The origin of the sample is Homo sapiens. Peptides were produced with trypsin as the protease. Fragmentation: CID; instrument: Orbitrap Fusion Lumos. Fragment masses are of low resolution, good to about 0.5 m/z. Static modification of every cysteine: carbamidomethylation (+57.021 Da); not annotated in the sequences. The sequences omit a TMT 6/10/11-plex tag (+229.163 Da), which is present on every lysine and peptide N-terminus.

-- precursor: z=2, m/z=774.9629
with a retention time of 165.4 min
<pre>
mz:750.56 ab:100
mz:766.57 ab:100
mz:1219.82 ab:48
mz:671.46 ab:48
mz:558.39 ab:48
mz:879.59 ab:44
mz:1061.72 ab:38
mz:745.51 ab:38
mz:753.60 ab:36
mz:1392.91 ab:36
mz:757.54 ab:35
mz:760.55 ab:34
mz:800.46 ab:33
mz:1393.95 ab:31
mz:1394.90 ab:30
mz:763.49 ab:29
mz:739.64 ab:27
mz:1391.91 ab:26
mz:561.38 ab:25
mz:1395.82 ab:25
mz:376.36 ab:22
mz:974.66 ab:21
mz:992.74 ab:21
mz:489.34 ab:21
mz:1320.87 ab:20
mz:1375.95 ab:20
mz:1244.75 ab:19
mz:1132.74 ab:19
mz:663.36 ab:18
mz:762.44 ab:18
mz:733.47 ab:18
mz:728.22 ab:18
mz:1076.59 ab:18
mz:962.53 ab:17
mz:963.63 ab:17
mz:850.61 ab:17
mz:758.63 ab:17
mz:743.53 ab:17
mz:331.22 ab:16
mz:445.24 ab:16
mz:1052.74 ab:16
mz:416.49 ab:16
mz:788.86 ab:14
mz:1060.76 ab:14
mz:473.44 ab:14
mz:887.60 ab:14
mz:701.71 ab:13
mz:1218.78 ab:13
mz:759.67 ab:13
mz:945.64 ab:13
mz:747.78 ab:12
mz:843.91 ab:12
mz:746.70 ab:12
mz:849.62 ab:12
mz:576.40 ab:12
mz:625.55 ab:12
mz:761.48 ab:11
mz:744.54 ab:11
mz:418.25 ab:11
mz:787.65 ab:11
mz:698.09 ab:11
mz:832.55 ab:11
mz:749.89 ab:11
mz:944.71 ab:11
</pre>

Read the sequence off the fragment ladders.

Neutral precursor mass: 1547.911 Da, from m/z 774.9629 at charge 2+.

With water plus a proton (19.018) as the starting point, the y ladder from the C-terminus reads:
y(n) 787.65: +768.63 = a gap, left open
y(n) 1060.76: +273.11 = tentatively C(+57.02) + L/I, or S + W, order unknown
y(n) 1218.78: +158.02 = tentatively A + S, or G + T, order unknown
The gap from the last y ion to the whole peptide (MH+) is 330.14, which corresponds to T with the terminal +229.16

b ladder as read from the N-terminus, with a proton (1.007) as the base:
b1 331.22: +330.21 = T with the terminal +229.16
b2 418.25: +87.03 = S
b3 489.34: +71.09 = A
b4 576.40: +87.06 = S
b5 663.36: +86.96 = S
b6 762.44: +99.08 = V
b7 849.62: +87.18 = S
b8 962.53: +112.91 = L/I
From the final b ion to the full peptide (MH+, water subtracted): 568.38 = a gap, left open

Together the steps give TSASSVSL(568.38 Da), with each open stretch written as its mass. Leu and Ile weigh the same, so both are written L.

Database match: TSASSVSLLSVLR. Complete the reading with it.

568.38 = LSVLR (calculated 568.370)
Its calculated mass is 1547.909 Da, and the precursor gives 1547.911.

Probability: 0.99
Peak assignments:
558.39 b4-H2O
489.34 b3
663.36 b5
762.44 b6
962.53 b8
331.22 b1
1060.76 y10
1218.78 y12
849.62 b7
576.40 b4
418.25 b2
787.65 y7